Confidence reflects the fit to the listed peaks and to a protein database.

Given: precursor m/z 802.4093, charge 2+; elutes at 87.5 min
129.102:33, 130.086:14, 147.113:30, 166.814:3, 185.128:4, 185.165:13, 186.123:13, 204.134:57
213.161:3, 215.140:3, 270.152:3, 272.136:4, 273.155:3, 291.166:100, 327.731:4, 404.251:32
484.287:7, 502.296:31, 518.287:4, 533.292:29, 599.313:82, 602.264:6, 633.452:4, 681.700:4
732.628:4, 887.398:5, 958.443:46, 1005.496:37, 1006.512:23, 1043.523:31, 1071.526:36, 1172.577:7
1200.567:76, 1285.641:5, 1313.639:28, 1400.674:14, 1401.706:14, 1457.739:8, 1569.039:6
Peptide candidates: {"IVDRN[Deamidated]GAC[Carbamidomethyl]AIEISGK": "98%"}
Modifications: deamidation on N5 and carbamidomethylation on C8
Chemical formula: C66H114N20O24S
Precursor error: +0.3 ppm
Explained intensity: 85%
Bond coverage: 10 of 14
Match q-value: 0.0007
Source protein: Chaperone protein DnaK (dnaK, P55994)
Position in protein: 93-107
Precursor neutral mass: 1602.804 Da
Residues whose order the peaks leave open: I1-V2, D3-R4, G6-C8
Ion assignments: 147.113 is y1; 204.134 is y2; 291.166 is y3; 404.251 is y4; 533.292 is y5; 1005.496 is y10; 213.161 is b2; 484.287 is b4; 599.313 is b5; 887.398 is b8; 958.443 is b9; 1071.526 is b10; 1200.567 is b11; 1313.639 is b12; 1400.674 is b13; 129.102 is y1-H2O; 130.086 is y1-NH3; 186.123 is y2-H2O; 273.155 is y3-H2O; 185.165 is a2; 1043.523 is a10; 1172.577 is a11; 185.128 is internal AI; 272.136 is internal DR

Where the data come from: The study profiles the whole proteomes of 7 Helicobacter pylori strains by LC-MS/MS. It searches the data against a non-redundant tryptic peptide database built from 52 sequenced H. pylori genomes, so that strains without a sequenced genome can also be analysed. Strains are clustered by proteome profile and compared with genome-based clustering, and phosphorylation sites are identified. Sample details: organism: Helicobacter pylori. Proteolysis was carried out with trypsin.